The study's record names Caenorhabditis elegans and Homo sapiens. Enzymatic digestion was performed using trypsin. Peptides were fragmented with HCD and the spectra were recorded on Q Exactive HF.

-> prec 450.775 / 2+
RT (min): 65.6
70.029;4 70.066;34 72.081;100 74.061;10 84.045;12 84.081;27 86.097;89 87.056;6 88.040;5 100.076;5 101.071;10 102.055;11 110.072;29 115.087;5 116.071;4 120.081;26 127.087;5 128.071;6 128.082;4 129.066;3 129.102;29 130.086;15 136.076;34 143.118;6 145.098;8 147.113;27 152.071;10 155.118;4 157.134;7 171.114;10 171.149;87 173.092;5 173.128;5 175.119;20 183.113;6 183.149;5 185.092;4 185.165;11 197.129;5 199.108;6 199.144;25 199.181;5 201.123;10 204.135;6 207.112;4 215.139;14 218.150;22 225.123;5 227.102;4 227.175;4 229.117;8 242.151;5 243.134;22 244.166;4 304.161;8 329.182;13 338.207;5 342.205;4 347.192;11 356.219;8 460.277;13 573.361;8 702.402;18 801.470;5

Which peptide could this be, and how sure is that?
VVEIIEAK (99%)

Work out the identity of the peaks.
72.081 = V immonium, 84.045 = E-18 immonium, 84.081 = K-17 immonium, 86.097 = L/I immonium, 102.055 = E immonium, 129.102 = y(1)-18, 130.086 = y(1)-17, 147.113 = y(1), 171.149 = a(2), 199.144 = b(2), 199.181 = internal II-28, 201.123 = y(2)-17, 215.139 = internal EI-28, 218.150 = y(2), 225.123 = internal EI-18, 227.175 = internal II, 229.117 = internal VE, 243.134 = internal EI, 329.182 = y(3)-18, 338.207 = internal EII-18, 342.205 = internal VEI, 347.192 = y(3), 356.219 = internal EII, 460.277 = y(4), 573.361 = y(5), 702.402 = y(6), 801.470 = y(7)

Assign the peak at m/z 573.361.
The signal at m/z 573.361 is annotated y(5): the last 5 residues (IIEAK), charge 1+.

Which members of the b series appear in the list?
b2.

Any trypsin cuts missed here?
No site was missed.

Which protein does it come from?
Thioredoxin domain-containing protein (sco-1, Q17557, Caenorhabditis elegans), residues 184 to 191.